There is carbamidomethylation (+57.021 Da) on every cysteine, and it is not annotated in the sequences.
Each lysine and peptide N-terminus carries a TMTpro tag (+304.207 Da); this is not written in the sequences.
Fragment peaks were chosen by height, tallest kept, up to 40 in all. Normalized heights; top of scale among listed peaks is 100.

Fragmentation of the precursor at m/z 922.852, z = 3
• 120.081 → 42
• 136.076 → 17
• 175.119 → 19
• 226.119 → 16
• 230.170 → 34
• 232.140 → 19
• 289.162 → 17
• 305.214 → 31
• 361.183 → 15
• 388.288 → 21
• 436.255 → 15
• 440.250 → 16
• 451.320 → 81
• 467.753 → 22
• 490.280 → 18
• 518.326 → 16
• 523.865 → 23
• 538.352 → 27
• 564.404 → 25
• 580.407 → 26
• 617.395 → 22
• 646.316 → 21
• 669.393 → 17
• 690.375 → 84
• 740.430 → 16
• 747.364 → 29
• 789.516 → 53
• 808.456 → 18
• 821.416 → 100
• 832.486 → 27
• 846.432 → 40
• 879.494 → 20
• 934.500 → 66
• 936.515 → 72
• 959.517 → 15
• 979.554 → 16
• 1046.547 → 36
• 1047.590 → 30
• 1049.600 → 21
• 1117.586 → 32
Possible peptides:
1. MITSAAGIISLLDEEEPQLK: 90%
Monoisotopic mass: 2765.5382 Da; Intensity explained: 27%; Bonds covered: 8 of 19; Protein's organism: Mus musculus
Interpreted peaks:
y1	451.320
b7	936.515
y4	789.516
whole tag	305.214
y2	564.404
b8	1049.600
b6	879.494
b5	808.456
b1	436.255
Probably mixed in: NVVSQFVSSMSASADVLAMSK, charge 3, m/z 922.83; its peaks: b2 518.326, y2 538.352, b3 617.395, y3 669.393, y4 740.430, b5 832.486, b6 979.554

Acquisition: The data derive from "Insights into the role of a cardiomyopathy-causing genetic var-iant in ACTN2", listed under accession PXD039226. Taxon: Mus musculus. Recorded for this sample: strain: C57BL/6J; material: embryonic heart ventricle; time: embryonic day 15.5; multiplexed genotypes: wild type and homozygous Actn2 p.Met228Thr (6 each). Proteolysis was carried out with trypsin. The instrument used was Q Exactive HF.